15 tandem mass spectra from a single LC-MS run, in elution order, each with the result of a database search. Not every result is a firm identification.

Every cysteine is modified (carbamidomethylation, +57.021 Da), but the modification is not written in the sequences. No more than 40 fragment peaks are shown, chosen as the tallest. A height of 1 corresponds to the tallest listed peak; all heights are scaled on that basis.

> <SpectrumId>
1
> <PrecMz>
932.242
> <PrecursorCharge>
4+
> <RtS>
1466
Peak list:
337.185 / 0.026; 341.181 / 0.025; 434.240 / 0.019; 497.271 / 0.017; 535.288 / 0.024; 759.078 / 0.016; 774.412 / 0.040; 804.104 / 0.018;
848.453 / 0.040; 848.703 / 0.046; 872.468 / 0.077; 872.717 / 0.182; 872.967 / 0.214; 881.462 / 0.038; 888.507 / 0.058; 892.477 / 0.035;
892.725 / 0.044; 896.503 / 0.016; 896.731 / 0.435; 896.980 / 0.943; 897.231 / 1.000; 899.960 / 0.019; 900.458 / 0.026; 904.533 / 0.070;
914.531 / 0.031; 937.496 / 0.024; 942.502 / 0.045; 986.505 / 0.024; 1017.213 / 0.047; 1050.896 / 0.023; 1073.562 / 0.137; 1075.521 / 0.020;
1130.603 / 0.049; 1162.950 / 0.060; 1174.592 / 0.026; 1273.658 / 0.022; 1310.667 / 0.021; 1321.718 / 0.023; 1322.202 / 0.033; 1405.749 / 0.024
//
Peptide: AAPPPAATPAAPAPAAEKPVEKPGHQVTSPFVGTFYR
How sure: fairly confident
Theoretical neutral mass: 3724.9366 Da; Neutral mass: 3724.939 Da; Cleavage: one end was not made by the enzyme
Ion assignments: y8 at 986.505, y9 at 1073.562, y10 at 1174.592, y11 at 1273.658, y24^3 at 881.462, y26^2 at 1405.749, y26^3 at 937.496, y29^3 at 1017.213, y30^3 at 1050.896, y33^3 at 1130.603, y34^3 at 1162.950, y34^4 at 872.468, y35^4 at 896.731, b4 at 337.185, b5 at 434.240, b9 at 774.412, y34^4+i at 872.717, y34^4+2i at 872.967, y35^4+i at 896.980, y35^4+2i at 897.231

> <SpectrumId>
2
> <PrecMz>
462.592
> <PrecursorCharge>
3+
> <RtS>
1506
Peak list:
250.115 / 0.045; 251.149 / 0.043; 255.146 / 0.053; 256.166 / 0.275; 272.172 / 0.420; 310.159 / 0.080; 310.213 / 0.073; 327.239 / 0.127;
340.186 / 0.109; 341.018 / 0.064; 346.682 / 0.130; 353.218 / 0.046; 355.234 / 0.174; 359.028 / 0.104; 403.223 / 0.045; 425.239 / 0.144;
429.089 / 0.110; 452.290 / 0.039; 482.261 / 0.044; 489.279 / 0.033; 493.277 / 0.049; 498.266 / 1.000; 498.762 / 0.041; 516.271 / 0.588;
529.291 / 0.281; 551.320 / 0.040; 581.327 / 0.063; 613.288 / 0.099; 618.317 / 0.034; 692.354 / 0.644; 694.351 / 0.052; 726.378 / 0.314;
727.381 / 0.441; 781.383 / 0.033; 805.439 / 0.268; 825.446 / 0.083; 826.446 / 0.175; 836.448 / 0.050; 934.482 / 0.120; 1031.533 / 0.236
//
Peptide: IAAVPEIYK[+226.0776]R
How sure: fairly confident
Theoretical neutral mass: 1384.7537 Da; Neutral mass: 1384.754 Da
Ion assignments: y2 at 529.291, y3 at 692.354, y3^2 at 346.682, y4 at 805.439, y4^2 at 403.223, y5 at 934.482, y6 at 1031.533, y6^2 at 516.271, b3 at 256.166, b4 at 355.234, b5 at 452.290, b6 at 581.327, a4 at 327.239, internal PEI at 340.186

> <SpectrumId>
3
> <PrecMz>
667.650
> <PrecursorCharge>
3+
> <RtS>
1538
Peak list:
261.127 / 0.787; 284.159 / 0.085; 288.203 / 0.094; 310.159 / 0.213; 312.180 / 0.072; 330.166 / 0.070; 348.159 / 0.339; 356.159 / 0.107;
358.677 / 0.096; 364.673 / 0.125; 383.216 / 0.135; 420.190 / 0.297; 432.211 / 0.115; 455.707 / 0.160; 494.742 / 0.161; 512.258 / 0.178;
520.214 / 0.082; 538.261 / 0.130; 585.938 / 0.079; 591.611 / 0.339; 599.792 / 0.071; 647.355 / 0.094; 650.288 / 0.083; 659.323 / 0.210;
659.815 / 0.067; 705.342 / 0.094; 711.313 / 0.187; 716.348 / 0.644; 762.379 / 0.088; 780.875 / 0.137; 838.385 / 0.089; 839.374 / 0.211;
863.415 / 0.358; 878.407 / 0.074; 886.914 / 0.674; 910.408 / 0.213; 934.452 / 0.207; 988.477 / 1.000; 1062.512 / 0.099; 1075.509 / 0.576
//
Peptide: DLPDSGK[+226.0776]QAFGFEAHR
How sure: fairly confident
Theoretical neutral mass: 1999.9210 Da; Neutral mass: 1999.928 Da
Ion assignments: y2 at 312.180, y3 at 383.216, y4 at 512.258, y5 at 659.323, y5^2 at 330.166, y6 at 716.348, y6^2 at 358.677, y7 at 863.415, y7^2 at 432.211, y8 at 934.452, y9 at 1062.512, y12^2 at 780.875, y13^2 at 838.385, y14^2 at 886.914, y14^3 at 591.611, y14-17^2 at 878.407, internal PDSGK[+226.0776] at 711.313, internal PDSGK[+226.0776]Q at 839.374

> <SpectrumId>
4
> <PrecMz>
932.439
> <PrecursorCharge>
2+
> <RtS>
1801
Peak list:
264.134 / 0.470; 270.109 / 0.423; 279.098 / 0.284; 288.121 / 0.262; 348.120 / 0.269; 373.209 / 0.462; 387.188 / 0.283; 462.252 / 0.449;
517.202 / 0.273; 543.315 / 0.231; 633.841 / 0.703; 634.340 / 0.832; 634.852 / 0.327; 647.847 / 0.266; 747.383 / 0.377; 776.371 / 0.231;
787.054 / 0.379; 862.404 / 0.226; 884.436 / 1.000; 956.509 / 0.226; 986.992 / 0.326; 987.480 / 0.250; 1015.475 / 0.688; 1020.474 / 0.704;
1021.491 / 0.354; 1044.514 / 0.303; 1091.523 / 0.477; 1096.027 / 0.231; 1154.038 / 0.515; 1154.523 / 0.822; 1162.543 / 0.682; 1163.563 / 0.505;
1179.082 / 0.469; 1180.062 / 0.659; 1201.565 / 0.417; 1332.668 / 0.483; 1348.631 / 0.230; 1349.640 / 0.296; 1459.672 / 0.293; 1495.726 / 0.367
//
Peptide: ASEVQFWMPEDGLPEK at M+1
How sure: confident
Theoretical neutral mass: 1861.8557 Da; Neutral mass: 1862.863 Da (M+1 peak)
Ion assignments: y3 at 373.209, y5 at 543.315, y8 at 884.436, y9 at 1015.475, y10 at 1201.565, y11 at 1348.631, b3 at 288.121, b4 at 387.188, y12-17 at 1459.672, b3-18 at 270.109, y11+i at 1349.640

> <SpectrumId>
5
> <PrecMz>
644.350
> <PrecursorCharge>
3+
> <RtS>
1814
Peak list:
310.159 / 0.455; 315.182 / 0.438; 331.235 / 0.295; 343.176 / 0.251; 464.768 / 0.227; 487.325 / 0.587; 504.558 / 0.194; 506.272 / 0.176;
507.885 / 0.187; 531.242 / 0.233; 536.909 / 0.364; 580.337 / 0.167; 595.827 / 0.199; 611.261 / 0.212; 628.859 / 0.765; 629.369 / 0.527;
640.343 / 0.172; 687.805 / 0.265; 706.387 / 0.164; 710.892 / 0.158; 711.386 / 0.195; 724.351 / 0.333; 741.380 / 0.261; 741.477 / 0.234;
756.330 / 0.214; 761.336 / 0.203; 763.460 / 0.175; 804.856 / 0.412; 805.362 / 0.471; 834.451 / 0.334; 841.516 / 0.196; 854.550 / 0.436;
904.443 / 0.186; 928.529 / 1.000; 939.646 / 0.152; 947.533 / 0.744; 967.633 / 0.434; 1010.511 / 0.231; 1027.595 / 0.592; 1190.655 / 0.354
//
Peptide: VGLEDNIYVSK[+226.0776]GVLAK
How sure: tentative
Neutral mass: 1930.028 Da
Ion assignments: y3 at 331.235, y5 at 487.325, y7 at 928.529, y7^2 at 464.768, y8 at 1027.595, y9 at 1190.655, y9^2 at 595.827, b7 at 741.380, b8 at 904.443, b6-17 at 611.261, b7-17 at 724.351

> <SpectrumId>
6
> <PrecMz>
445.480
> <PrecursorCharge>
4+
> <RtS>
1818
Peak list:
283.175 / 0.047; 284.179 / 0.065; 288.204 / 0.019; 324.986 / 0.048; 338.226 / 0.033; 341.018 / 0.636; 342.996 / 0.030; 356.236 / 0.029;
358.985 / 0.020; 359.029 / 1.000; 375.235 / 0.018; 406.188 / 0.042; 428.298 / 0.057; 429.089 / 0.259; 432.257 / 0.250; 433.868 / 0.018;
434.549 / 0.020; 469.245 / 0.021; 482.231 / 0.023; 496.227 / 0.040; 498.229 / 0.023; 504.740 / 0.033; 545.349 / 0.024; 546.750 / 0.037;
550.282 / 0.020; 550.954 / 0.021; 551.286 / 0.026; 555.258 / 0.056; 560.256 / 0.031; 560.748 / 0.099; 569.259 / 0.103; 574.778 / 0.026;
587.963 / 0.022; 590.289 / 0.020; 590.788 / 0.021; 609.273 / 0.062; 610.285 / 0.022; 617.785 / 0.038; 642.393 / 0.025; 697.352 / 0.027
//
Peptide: QSGTLLALGEEPIGSLR, carrying a calcium ion in place of two protons (+37.947 Da) at an undetermined site
How sure: tentative
Neutral mass: 1777.891 Da
Ion assignments: y2 at 288.204, y3 at 375.235, y4 at 432.257, y6 at 642.393, y9^2 at 498.229, y11^2 at 590.289, b5-18 at 469.245, y11^2+i at 590.788

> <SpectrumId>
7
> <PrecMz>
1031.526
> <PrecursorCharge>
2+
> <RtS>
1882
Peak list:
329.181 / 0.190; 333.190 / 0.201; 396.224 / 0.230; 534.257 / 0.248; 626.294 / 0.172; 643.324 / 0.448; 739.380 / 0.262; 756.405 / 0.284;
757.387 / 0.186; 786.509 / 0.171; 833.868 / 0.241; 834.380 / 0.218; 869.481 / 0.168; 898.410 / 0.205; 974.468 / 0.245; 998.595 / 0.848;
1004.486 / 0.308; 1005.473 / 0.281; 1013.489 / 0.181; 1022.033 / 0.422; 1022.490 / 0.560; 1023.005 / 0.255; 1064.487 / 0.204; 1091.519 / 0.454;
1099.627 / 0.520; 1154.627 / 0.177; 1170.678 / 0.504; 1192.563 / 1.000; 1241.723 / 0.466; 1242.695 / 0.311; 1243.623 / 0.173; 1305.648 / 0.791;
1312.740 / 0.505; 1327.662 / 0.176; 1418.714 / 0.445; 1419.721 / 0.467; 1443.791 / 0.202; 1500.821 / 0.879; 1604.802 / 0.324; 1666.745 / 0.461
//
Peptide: GEFN[+0.9840]IGMAAATPDGLTVAVVK
How sure: fairly confident
Theoretical neutral mass: 2061.0452 Da; Neutral mass: 2061.037 Da
Ion assignments: y8 at 786.509, y10 at 998.595, y11 at 1099.627, y12 at 1170.678, y13 at 1241.723, y14 at 1312.740, y15 at 1443.791, y16 at 1500.821, b11 at 1064.487, p-17^2 at 1023.005

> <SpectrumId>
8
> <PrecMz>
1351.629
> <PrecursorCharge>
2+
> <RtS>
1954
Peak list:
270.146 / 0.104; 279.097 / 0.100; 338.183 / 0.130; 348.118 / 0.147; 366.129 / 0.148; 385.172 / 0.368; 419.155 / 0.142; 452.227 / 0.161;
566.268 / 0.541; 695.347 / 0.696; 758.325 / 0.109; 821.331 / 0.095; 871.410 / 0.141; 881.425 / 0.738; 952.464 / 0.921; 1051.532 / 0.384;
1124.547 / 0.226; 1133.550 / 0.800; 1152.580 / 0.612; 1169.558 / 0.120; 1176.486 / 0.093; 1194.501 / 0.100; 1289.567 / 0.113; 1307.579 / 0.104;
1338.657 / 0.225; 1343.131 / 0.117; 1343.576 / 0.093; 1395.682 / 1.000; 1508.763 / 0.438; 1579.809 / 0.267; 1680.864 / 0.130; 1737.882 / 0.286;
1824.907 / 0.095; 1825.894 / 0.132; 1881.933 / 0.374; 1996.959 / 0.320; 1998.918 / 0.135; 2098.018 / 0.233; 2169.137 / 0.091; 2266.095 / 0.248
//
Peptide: unknown
Neutral mass: 2701.243 Da

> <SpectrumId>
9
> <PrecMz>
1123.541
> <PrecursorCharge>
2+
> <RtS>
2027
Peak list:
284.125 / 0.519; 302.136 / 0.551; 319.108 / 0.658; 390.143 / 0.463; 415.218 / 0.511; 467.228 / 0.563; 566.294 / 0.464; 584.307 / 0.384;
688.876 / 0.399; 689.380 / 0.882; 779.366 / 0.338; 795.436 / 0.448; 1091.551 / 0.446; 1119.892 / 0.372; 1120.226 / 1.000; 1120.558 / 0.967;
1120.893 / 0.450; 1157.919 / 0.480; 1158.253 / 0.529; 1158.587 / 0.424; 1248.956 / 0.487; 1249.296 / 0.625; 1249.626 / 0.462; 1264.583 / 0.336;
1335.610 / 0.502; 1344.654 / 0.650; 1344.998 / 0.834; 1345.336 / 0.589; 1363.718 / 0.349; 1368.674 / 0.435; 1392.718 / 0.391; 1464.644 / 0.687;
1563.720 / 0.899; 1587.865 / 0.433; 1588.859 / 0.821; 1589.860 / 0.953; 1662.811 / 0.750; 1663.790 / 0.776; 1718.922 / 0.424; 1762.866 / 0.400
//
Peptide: EGQGLVVVEAMK[+226.0776]M[+15.9949]ENELK
How sure: doubtful
Neutral mass: 2245.067 Da
Ion assignments: y6 at 779.366, y8 at 1264.583, y9 at 1335.610, y10 at 1464.644, y11 at 1563.720, y12 at 1662.811, b6 at 584.307, b5-18 at 467.228, b6-18 at 566.294, p-64^2 at 1091.551

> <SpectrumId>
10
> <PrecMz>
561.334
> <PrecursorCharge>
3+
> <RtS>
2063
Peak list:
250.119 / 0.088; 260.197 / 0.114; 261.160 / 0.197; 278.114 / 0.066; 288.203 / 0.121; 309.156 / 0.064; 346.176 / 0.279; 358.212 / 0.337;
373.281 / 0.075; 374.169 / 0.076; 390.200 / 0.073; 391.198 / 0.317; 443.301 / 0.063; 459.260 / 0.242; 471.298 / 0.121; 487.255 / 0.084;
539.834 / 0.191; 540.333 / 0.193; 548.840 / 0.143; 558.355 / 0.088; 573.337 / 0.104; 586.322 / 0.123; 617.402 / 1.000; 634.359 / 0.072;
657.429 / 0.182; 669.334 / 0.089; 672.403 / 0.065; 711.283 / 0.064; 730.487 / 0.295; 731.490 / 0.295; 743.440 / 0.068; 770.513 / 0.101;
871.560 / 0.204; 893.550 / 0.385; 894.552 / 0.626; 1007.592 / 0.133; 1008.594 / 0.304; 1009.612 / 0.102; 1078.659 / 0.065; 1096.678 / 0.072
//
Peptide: IFEPVPQTLVNVVVK
How sure: confident
Theoretical neutral mass: 1680.9814 Da; Neutral mass: 1680.980 Da; Cleavage: one end was not made by the enzyme
Ion assignments: y5 at 558.355, y6 at 657.429, y7 at 770.513, y8 at 871.560, y10 at 1096.678, y10^2 at 548.840, b2 at 261.160, b3 at 390.200, b4 at 487.255, b5 at 586.322, y10-18 at 1078.659, y10-18^2 at 539.834, a4 at 459.260, internal FEP at 374.169, y10-18^2+i at 540.333

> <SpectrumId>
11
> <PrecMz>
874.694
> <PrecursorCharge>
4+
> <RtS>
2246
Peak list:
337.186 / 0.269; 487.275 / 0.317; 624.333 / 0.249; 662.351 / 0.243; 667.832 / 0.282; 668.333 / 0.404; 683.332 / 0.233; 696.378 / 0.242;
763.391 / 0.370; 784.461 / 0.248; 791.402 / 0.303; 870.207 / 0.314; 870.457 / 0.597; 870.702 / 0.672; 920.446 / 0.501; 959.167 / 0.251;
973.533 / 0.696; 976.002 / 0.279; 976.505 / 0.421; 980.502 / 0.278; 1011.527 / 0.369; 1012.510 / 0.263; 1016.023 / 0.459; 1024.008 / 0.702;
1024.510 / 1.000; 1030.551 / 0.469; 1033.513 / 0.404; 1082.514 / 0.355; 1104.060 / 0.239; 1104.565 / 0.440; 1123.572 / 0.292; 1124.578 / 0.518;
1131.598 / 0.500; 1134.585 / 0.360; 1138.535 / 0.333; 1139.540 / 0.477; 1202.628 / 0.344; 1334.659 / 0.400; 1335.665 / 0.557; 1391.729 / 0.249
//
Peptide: QPGVELVAGEVEQLPEDGPVVIATGPLTSDALTR + a potassium ion in place of a proton (+37.956 Da) (site open)
How sure: tentative
Neutral mass: 3494.747 Da
Ion assignments: y6 at 662.351, y7 at 763.391, y9 at 973.533, y9^2 at 487.275, y10 at 1030.551, y11 at 1131.598, y12 at 1202.628, y20^2 at 1024.008, b6 at 624.333, b10 at 980.502, y20^2+i at 1024.510

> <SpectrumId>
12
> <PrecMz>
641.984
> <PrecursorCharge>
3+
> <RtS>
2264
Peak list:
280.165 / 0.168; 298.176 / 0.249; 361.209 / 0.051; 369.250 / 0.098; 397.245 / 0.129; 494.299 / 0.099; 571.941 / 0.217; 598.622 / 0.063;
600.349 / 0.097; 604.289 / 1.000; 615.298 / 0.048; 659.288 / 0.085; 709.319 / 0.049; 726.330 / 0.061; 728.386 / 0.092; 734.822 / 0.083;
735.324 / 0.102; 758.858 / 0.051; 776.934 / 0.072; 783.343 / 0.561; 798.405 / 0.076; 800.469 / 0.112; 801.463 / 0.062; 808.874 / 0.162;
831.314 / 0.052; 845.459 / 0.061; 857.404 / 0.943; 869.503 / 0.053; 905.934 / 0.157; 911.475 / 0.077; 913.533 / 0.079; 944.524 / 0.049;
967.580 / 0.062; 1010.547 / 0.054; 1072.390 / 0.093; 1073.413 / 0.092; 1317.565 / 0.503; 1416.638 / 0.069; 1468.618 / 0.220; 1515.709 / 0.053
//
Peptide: IPPTVVPFLEDMSDDVK and a sodium ion in place of a proton (+21.982 Da), position not fixed by the fragments
How sure: fairly confident
Neutral mass: 1922.930 Da
Ion assignments: y3 at 361.209, y7 at 831.314, y11 at 1317.565, y11^2 at 659.288, y12 at 1416.638, y13 at 1515.709, y14^2 at 808.874, y15^2 at 857.404, y15^3 at 571.941, y16^2 at 905.934, y16^3 at 604.289, internal PTV-18 at 280.165, internal PTV at 298.176, internal PTVV at 397.245, internal PPTVV at 494.299

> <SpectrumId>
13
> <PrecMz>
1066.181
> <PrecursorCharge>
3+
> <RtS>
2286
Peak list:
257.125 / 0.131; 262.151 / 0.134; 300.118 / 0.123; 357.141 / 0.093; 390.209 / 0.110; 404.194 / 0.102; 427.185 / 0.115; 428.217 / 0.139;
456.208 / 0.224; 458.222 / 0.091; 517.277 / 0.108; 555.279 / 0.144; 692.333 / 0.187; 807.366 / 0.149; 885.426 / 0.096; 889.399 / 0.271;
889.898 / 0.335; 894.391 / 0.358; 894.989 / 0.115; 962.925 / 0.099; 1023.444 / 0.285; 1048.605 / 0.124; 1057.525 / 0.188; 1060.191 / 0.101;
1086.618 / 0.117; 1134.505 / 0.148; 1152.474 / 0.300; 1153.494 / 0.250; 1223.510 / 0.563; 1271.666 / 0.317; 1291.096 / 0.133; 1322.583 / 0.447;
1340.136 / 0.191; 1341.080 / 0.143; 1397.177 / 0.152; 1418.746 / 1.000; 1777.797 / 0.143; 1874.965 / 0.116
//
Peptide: ANAFIVEALRDAFPSDGVVAEESDNTSGASR at M+1
How sure: fairly confident
Theoretical neutral mass: 3194.5116 Da; Neutral mass: 3195.521 Da (M+1 peak)
Ion assignments: y2 at 262.151, y4 at 390.209, y7 at 692.333, y8 at 807.366, y9 at 894.391, y10 at 1023.444, y11 at 1152.474, y12 at 1223.510, y13 at 1322.583, y18 at 1777.797, y18^2 at 889.399, y19^2 at 962.925, y26^2 at 1340.136, b3 at 257.125, b4 at 404.194, b5 at 517.277, b12 at 1271.666, b13 at 1418.746, internal PSD at 300.118, internal PSDG at 357.141, internal PSDGV at 456.208, internal PSDGVV at 555.279, y18^2+i at 889.898

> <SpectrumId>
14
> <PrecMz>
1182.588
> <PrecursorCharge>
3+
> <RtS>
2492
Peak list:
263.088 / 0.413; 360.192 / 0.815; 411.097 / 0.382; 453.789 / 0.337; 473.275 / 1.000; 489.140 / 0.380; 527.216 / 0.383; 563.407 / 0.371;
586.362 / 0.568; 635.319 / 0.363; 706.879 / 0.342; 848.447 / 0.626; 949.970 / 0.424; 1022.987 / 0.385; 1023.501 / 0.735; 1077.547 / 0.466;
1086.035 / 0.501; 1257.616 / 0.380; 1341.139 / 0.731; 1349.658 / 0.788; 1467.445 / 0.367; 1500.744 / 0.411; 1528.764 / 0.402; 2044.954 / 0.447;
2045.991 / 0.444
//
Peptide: EYFSPNNSPVIDVVAHQFPGPNSSLPVYLIED at M+1
How sure: tentative
Neutral mass: 3544.742 Da (M+1 peak)
Ion assignments: y2 at 263.088, y7 at 848.447, y14 at 1500.744, b4 at 527.216, b18 at 2044.954, b18^2 at 1022.987, b28^2 at 1528.764, internal PVY at 360.192, internal LPVY at 473.275, internal PVYLI at 586.362

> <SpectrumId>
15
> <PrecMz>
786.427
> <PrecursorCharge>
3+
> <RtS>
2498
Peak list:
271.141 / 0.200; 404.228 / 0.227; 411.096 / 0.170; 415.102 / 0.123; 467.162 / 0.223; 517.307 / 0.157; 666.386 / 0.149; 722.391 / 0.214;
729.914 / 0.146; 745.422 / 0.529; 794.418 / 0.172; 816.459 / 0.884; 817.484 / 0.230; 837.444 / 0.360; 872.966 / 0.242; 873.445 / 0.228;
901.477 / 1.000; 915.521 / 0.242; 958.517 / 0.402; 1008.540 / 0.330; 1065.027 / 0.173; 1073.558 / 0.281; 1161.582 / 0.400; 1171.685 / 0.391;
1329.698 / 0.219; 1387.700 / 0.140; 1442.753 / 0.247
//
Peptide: VLETLGASEAPAPALVAEVLAASR, carrying a sodium ion in place of a proton (+21.982 Da) at an undetermined site
How sure: tentative
Neutral mass: 2356.259 Da
Ion assignments: y4 at 404.228, y5 at 517.307, y7 at 745.422, y8 at 816.459, y9 at 915.521, y17^2 at 837.444, y18^2 at 872.966, y19^2 at 901.477, y21^2 at 1008.540, b12 at 1161.582, b15 at 1442.753, b7-18 at 666.386

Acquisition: The sample derives from Myxococcus xanthus. Conditions of this sample: material: cells; treatment: biotin 100 µM and cephalexin 35 µg/ml; time: 4 h; medium: 1% CTT liquid medium; extract: streptavidin enrichment of biotinylated proteins, on-bead tryptic digest. Protease used: trypsin. Run on Orbitrap Exploris 480, fragmented with HCD.